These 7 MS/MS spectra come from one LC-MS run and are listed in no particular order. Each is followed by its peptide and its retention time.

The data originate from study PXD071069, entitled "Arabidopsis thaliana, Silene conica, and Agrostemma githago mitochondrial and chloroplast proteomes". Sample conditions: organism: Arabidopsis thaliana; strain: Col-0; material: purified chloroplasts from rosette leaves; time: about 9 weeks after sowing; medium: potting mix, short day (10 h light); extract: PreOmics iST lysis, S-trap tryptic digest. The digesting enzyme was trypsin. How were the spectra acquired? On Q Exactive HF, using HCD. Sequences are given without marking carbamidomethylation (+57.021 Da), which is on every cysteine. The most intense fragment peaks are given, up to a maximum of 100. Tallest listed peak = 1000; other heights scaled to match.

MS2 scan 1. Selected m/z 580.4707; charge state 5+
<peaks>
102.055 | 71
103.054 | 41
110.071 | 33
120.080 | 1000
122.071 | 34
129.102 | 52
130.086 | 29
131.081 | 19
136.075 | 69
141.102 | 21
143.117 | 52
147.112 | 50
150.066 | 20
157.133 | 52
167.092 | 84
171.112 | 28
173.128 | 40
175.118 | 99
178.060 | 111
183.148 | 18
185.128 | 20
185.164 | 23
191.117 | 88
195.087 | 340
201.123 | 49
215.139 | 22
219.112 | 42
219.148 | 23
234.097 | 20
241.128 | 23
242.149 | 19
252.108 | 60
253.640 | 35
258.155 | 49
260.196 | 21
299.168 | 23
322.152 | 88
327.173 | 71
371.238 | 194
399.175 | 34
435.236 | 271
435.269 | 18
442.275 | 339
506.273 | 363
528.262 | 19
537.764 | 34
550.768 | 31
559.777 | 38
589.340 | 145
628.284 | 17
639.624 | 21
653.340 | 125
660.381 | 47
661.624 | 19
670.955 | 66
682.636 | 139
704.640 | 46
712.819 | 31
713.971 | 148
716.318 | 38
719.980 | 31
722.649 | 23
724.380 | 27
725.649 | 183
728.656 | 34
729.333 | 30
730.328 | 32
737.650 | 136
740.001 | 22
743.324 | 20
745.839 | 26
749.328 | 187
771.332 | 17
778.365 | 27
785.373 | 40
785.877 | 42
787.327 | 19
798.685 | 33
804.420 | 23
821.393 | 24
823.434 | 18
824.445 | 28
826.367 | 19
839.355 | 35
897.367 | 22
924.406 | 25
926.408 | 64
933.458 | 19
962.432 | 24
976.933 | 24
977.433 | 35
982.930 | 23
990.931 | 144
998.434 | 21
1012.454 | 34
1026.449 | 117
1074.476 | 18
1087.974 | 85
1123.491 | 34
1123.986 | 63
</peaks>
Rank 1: GHGFVHRPETPEDDRDAEEAFALM(ox)R 0.99
Fragment assignments: 102.055 [imm(E)], 110.071 [imm(H)], 120.080 [imm(F)], 157.133 [int AL-CO], 167.092 [a2], 175.118 [y1], 185.128 [int AL], 191.117 [int AF-CO], 195.087 [b2], 219.112 [int AF], 234.097 [b3-H2O], 252.108 [b3], 253.640 [y4++], 258.155 [y2-CH4SO], 322.152 [y2], 327.173 [y5++], 371.238 [y3-CH4SO], 399.175 [b4], 435.236 [y3], 442.275 [y4-CH4SO], 506.273 [y4], 550.768 [b10-H2O++], 559.777 [b10++], 589.340 [y5-CH4SO], 639.624 [b17+++], 653.340 [y5], 660.381 [y6-CH4SO], 670.955 [y17+++], 682.636 [b18+++], 724.380 [y6], 725.649 [b19+++], 749.328 [b20+++], 1087.974 [b19++], 1123.491 [b20++], 1123.986 [b20++ 13C]
Retention time: 85.1 min

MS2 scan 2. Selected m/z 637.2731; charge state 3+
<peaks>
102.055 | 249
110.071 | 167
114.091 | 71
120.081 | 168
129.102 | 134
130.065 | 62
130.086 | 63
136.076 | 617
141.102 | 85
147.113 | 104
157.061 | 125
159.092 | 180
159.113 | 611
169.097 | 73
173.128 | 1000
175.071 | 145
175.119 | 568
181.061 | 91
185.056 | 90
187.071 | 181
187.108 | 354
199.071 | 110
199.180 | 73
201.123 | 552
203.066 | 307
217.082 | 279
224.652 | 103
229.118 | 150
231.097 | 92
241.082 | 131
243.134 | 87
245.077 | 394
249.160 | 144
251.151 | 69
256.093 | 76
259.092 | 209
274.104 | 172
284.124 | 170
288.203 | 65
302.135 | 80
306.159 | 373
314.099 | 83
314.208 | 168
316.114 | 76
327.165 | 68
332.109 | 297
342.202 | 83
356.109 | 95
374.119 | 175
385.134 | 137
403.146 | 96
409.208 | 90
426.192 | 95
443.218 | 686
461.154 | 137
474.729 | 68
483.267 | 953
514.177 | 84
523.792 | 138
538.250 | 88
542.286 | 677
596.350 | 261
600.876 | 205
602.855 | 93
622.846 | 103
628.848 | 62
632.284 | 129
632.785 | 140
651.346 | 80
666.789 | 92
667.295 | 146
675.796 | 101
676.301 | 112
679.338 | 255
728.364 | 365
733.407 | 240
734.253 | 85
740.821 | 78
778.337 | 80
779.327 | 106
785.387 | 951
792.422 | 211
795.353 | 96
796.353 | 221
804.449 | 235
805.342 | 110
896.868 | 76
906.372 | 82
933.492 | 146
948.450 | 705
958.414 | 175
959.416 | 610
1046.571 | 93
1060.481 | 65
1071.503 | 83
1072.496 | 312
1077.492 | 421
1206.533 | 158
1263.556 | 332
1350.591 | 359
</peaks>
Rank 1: VSDEESGEEYGWVHMR 0.99
Fragment assignments: 102.055 [imm(E)], 110.071 [imm(H)], 136.076 [imm(Y)], 159.092 [imm(W)], 159.113 [a2], 169.097 [b2-H2O], 175.071 [int SD-CO], 175.119 [y1], 185.056 [int SD-H2O], 187.071 [int GE], 187.108 [b2], 199.071 [int ES-H2O], 203.066 [int SD], 217.082 [int ES], 231.097 [int EE-CO], 241.082 [int EE-H2O], 245.077 [int DE], 256.093 [int ESG-H2O], 259.092 [int EE], 274.104 [int ESG], 284.124 [b3-H2O], 302.135 [b3], 306.159 [y2], 314.099 [int SDE-H2O], 316.114 [int GEE], 332.109 [int SDE], 356.109 [int DEE-H2O], 374.119 [int DEE], 403.146 [int EESG], 426.192 [y3-NH3], 443.218 [y3], 461.154 [int SDEE], 474.729 [y7++], 542.286 [y4], 632.284 [y10++], 632.785 [y10++ 13C], 666.789 [y11-H2O++], 667.295 [y11-H2O++ 13C], 675.796 [y11++], 676.301 [y11++ 13C], 728.364 [y5], 785.387 [y6], 896.868 [y15-H2O++], 948.450 [y7], 1077.492 [y8], 1206.533 [y9], 1263.556 [y10], 1350.591 [y11]
Retention time: 73.4 min

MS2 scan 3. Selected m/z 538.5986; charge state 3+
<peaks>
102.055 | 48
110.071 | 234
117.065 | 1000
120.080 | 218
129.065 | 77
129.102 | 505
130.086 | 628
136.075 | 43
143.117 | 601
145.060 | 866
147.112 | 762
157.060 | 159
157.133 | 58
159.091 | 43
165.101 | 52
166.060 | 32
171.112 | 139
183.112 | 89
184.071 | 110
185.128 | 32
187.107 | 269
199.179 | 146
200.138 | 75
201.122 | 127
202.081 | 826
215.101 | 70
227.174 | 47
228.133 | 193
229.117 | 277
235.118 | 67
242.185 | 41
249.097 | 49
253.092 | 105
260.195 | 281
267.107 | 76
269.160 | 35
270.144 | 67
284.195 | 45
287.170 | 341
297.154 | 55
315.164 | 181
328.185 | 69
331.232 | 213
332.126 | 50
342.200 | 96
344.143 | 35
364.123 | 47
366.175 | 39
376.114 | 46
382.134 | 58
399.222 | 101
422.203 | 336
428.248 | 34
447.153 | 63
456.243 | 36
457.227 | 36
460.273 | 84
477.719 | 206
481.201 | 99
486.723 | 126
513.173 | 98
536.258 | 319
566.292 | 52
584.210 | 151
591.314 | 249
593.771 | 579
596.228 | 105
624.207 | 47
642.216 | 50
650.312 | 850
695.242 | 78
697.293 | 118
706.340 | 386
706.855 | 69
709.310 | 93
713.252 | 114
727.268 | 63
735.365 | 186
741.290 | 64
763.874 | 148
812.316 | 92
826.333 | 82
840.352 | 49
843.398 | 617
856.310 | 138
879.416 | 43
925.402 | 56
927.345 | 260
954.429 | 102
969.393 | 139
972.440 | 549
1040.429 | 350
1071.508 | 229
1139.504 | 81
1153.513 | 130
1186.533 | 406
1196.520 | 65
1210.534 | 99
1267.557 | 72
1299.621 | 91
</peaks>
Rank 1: SGGLLDVEHDMEALK 0.99
Fragment assignments: 102.055 [imm(E)], 110.071 [imm(H)], 117.065 [a2], 129.102 [y1-H2O], 130.086 [y1-NH3], 143.117 [int GL-CO], 145.060 [b2], 147.112 [y1], 157.133 [int AL-CO], 171.112 [int GL], 184.071 [b3-H2O], 185.128 [int AL], 187.107 [int DV-CO], 199.179 [int LL-CO], 201.122 [int LD-CO], 202.081 [b3], 215.101 [int DV], 227.174 [int LL], 228.133 [int GGL], 229.117 [int LD], 242.185 [y2-H2O], 249.097 [int EH-H2O], 253.092 [int HD], 260.195 [y2], 267.107 [int EH], 284.195 [int GLL], 287.170 [a4], 297.154 [b4-H2O], 315.164 [b4], 328.185 [int LDV], 331.232 [y3], 332.126 [int MEA], 342.200 [int LLD], 344.143 [int DVE], 364.123 [int EHD-H2O], 366.175 [int VEH], 376.114 [int DME], 382.134 [int EHD], 399.222 [int GLLD], 422.203 [y7++], 428.248 [b5], 447.153 [int DMEA], 457.227 [int LDVE], 460.273 [y4], 477.719 [y8-H2O++], 481.201 [int DVEH], 486.723 [y8++], 513.173 [int EHDM], 536.258 [y9++], 591.314 [y5], 593.771 [y10++], 650.312 [y11++], 706.340 [y6], 706.855 [y12++], 735.365 [y13++], 763.874 [y14++], 843.398 [y7], 954.429 [y8-H2O], 972.440 [y8], 1071.508 [y9], 1186.533 [y10], 1299.621 [y11]
Retention time: 113.7 min

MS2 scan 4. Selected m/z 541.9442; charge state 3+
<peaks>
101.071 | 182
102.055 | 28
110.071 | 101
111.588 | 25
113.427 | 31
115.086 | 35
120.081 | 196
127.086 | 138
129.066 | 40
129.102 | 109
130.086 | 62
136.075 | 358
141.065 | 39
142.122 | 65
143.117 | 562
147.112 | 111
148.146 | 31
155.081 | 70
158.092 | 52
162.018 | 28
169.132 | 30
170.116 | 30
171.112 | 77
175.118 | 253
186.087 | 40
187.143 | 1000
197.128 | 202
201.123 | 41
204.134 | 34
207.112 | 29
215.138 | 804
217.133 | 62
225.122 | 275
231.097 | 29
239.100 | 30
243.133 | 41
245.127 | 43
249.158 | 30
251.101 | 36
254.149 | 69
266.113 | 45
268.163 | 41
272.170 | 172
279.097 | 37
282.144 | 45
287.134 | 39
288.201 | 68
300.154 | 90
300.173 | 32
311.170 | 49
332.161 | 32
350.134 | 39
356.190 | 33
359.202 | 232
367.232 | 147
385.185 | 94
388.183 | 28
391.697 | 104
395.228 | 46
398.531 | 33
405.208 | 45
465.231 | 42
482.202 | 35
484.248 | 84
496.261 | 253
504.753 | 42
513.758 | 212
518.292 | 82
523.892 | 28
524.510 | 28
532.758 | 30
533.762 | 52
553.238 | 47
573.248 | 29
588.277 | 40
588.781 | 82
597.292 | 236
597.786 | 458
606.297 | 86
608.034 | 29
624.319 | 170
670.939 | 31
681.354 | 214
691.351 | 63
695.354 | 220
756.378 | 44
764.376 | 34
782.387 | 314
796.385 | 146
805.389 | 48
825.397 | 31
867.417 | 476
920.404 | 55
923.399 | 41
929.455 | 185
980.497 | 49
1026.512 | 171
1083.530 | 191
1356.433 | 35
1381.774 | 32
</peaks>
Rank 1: ELGIQGPFSAQHSPR 0.99
Fragment assignments: 101.071 [imm(Q)], 102.055 [a1], 110.071 [imm(H)], 120.081 [imm(F)], 127.086 [int GP-CO], 143.117 [int LG-CO], 155.081 [int GP], 158.092 [y1-NH3], 171.112 [int LG], 175.118 [y1], 186.087 [int QG], 215.138 [a2], 217.133 [int PF-CO], 225.122 [b2-H2O], 243.133 [b2], 245.127 [int PF], 272.170 [y2], 282.144 [b3-H2O], 287.134 [int SAQ], 300.154 [b3], 332.161 [int PFS], 356.190 [int GIQG], 359.202 [y3], 391.697 [y7++], 395.228 [b4-H2O], 465.231 [y8++], 496.261 [y4], 504.753 [y9-H2O++], 513.758 [y9++], 597.292 [y11-H2O++], 597.786 [y11-NH3++], 606.297 [y11++], 624.319 [y5], 691.351 [y13++], 695.354 [y6], 764.376 [y7-H2O], 782.387 [y7], 1026.512 [y9], 1083.530 [y10]
Likely co-fragmented peptide: TLADYLTER (2+, m/z 541.28): 405.208 [y3], 518.292 [y4], 681.354 [y5], 796.385 [y6], 867.417 [y7], 980.497 [y8]
Retention time: 72.2 min

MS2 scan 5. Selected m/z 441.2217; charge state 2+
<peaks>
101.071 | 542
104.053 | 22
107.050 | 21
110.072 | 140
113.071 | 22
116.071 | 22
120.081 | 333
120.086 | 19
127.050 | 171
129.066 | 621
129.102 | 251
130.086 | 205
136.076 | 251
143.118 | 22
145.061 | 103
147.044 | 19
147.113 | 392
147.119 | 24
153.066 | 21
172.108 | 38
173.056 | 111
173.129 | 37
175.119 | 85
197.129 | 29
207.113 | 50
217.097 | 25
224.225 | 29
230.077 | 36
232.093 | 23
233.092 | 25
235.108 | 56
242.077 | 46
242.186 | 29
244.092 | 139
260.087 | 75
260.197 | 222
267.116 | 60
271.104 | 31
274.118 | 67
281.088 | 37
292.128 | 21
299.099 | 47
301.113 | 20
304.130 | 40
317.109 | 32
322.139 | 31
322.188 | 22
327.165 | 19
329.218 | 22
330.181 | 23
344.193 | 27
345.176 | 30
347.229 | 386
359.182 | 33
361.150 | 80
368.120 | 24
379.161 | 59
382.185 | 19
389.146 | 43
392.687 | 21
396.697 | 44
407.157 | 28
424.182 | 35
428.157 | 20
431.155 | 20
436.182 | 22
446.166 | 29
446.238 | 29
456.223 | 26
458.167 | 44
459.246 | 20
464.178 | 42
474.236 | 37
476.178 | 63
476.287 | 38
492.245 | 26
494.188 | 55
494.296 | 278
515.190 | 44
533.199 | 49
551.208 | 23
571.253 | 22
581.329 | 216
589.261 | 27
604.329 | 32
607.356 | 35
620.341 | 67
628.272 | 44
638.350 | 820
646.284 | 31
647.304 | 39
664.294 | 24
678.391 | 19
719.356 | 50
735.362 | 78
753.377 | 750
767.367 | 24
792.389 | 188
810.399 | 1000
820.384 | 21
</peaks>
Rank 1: AGDGSFSLK 0.99
Fragment assignments: 101.071 [a2], 120.081 [imm(F)], 127.050 [int GS-H2O], 129.066 [b2], 129.102 [y1-H2O], 130.086 [y1-NH3], 145.061 [int GS], 147.113 [y1], 173.056 [int GD], 207.113 [int SF-CO], 217.097 [int SF-H2O], 230.077 [int GDG], 235.108 [int SF], 242.077 [int DGS-H2O], 242.186 [y2-H2O], 244.092 [b3], 260.087 [int DGS], 260.197 [y2], 274.118 [int GSF-H2O], 292.128 [int GSF], 301.113 [b4], 304.130 [int SFS-H2O], 317.109 [int GDGS], 322.139 [int SFS], 329.218 [y3-H2O], 347.229 [y3], 379.161 [int GSFS], 396.697 [y8-H2O++], 407.157 [int DGSF], 476.287 [y4-H2O], 494.296 [y4], 581.329 [y5], 620.341 [y6-H2O], 638.350 [y6], 735.362 [y7-H2O], 753.377 [y7], 792.389 [y8-H2O], 810.399 [y8]
Retention time: 34.3 min

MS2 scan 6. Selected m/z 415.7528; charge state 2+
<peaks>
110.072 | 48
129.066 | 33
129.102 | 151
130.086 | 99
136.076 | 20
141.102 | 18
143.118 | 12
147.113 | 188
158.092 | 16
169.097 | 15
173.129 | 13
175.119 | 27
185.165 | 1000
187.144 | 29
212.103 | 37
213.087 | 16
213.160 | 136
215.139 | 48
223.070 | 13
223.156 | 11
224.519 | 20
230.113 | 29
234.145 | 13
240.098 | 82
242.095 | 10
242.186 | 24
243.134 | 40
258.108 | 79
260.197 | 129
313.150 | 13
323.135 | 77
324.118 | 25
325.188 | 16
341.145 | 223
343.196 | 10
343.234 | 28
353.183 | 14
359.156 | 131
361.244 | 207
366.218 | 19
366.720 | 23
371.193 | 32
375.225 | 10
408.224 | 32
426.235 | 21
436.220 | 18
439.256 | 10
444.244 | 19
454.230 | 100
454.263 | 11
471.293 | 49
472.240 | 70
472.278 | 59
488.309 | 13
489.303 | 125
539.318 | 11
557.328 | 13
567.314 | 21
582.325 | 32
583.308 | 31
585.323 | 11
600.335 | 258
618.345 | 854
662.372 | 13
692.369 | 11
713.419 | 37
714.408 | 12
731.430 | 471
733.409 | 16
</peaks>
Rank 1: VIEQTLK 0.99
Fragment assignments: 129.102 [y1-H2O], 130.086 [y1-NH3], 147.113 [y1], 185.165 [a2], 187.144 [int TL-CO], 212.103 [int QT-H2O], 213.160 [b2], 215.139 [int TL], 230.113 [int QT], 240.098 [int EQ-H2O], 242.186 [y2-H2O], 243.134 [int IE], 258.108 [int EQ], 260.197 [y2], 325.188 [int QTL-H2O], 341.145 [int EQT-H2O], 343.196 [int QTL], 343.234 [y3-H2O], 353.183 [int IEQ-H2O], 359.156 [int EQT], 361.244 [y3], 366.218 [y6++], 371.193 [int IEQ], 471.293 [y4-H2O], 472.240 [int IEQT], 472.278 [y4-NH3], 489.303 [y4], 600.335 [y5-H2O], 618.345 [y5], 713.419 [y6-H2O], 714.408 [y6-NH3], 731.430 [y6]
Retention time: 19.5 min

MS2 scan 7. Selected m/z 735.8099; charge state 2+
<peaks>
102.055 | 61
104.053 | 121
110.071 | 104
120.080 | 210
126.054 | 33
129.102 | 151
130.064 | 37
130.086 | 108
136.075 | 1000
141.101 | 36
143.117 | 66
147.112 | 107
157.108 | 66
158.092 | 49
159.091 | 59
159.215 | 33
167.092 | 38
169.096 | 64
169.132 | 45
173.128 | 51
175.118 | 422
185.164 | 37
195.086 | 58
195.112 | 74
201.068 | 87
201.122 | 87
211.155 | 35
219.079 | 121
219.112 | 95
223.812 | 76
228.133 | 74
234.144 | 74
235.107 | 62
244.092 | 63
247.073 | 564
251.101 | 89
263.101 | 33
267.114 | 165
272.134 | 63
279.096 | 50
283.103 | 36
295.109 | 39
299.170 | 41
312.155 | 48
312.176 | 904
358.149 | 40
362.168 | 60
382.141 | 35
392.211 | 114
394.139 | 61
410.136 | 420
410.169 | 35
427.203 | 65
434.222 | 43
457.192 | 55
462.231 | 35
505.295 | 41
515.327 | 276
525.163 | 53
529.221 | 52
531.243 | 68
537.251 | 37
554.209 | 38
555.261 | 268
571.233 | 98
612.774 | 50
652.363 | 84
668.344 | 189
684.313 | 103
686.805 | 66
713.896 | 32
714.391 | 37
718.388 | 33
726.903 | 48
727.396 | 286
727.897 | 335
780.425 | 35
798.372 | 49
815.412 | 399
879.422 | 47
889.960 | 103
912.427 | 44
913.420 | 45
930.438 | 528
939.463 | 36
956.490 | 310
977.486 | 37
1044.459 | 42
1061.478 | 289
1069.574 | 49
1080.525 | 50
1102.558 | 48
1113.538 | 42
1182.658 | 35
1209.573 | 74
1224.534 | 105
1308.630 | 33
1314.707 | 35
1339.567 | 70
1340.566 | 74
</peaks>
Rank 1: MDYMDFIQDHR 0.99
Fragment assignments: 104.053 [imm(M)], 110.071 [imm(H)], 120.080 [imm(F)], 136.075 [imm(Y)], 157.108 [y1-H2O], 158.092 [y1-NH3], 175.118 [y1], 219.079 [a2], 235.107 [int DF-CO], 244.092 [int QD], 247.073 [b2], 251.101 [int DY-CO], 263.101 [int DF], 267.114 [int YM-CO], 279.096 [int DY], 295.109 [int YM], 312.176 [y2], 382.141 [a3], 394.139 [int MDF], 410.136 [b3], 427.203 [y3], 525.163 [int DYMD], 531.243 [y8++], 537.251 [y4-H2O], 555.261 [y4], 612.774 [y9++], 668.344 [y5], 815.412 [y6], 912.427 [y7-H2O], 913.420 [y7-NH3], 930.438 [y7], 1044.459 [y8-NH3], 1061.478 [y8], 1224.534 [y9], 1339.567 [y10], 1340.566 [y10 13C]
Retention time: 101.8 min